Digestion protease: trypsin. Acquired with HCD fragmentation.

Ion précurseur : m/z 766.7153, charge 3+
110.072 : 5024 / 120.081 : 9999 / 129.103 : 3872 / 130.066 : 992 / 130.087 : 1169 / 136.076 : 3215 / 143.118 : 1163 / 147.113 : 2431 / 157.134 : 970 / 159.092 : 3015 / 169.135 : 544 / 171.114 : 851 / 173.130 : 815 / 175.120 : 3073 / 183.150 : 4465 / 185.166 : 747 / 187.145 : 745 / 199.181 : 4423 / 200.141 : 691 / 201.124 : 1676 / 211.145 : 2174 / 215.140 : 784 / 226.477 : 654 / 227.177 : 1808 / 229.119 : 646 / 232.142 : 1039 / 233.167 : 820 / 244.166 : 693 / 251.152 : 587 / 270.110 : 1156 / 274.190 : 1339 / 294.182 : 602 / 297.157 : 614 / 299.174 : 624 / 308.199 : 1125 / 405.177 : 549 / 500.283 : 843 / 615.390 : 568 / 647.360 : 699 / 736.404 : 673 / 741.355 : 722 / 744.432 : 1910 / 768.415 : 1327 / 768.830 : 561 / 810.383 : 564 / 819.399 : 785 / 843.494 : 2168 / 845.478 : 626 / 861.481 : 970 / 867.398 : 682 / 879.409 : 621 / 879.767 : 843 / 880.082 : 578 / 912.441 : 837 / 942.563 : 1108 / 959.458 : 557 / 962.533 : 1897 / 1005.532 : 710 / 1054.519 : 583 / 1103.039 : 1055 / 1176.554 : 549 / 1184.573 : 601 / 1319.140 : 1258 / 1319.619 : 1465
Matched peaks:
y1 +K 147.113
y6 615.390
y6^2 308.199
y7 +E 744.432
y8 +V 843.494
y9 +V 942.563
b2 +LI 227.177
y1-H2O 129.103
y1-NH3 130.087
a2 199.181
AVQ internal 299.174
Imm-F 120.081
Assignment: LIADDSDFFANM[+15.9949]VVEAVQAVK
Conf.: very likely, 90%
Runners-up: none found
Mods: oxidation on M12
Calculated monoisotopic mass: 2297.1249 Da
Share of listed intensity explained: 34%
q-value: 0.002